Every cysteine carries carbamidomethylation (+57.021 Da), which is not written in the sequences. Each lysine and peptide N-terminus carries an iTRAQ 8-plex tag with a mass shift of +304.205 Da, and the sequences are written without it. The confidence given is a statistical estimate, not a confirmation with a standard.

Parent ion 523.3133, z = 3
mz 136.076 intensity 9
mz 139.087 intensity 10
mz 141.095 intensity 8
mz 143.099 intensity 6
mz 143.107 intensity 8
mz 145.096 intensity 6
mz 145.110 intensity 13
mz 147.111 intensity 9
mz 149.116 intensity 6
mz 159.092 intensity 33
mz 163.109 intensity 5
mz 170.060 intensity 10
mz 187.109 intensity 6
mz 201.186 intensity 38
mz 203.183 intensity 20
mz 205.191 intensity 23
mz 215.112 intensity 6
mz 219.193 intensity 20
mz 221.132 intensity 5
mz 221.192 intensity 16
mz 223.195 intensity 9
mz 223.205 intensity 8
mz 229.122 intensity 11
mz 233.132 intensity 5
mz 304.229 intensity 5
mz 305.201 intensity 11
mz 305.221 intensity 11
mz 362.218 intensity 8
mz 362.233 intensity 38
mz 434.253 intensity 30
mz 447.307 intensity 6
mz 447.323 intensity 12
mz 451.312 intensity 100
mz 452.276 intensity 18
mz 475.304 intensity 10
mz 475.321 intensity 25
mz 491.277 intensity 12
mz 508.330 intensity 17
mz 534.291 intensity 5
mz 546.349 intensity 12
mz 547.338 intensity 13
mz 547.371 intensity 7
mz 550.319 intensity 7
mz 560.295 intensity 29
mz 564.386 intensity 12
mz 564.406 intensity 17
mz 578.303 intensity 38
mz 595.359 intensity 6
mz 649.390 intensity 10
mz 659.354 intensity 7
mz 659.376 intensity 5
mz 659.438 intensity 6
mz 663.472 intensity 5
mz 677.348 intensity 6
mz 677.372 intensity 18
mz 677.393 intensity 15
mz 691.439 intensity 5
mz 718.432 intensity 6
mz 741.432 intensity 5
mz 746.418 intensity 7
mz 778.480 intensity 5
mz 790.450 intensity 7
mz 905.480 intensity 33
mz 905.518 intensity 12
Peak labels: 451.312 -> y1, 578.303 -> b3, 905.480 -> b6, 434.253 -> b1, 560.295 -> b3-H2O, 677.372 -> b4, 564.406 -> y2, 491.277 -> b2, 790.450 -> b5, 550.319 -> a3, 547.371 -> y2-NH3, 663.472 -> y3, 778.480 -> y4, 659.376 -> b4-H2O
Sequence: EGSVLDVLK
Posterior probability: 90%
Other possibilities: n/a
Calculated mass: 1566.9442 Da | Intensity explained: 35% | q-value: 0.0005 | Protein: Nuclear pore complex protein Nup153 (NUP153, A0ABI7YSY5) | Protein positions: 608-616 | Protein's organism: Felis catus | Residues the ladder does not order: none

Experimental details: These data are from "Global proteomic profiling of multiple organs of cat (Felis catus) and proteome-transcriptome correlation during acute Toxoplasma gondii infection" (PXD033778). The sample comes from Felis catus. The sample: time: 7 days post-infection. Cleavage enzyme: trypsin. Instrument | TripleTOF 5600.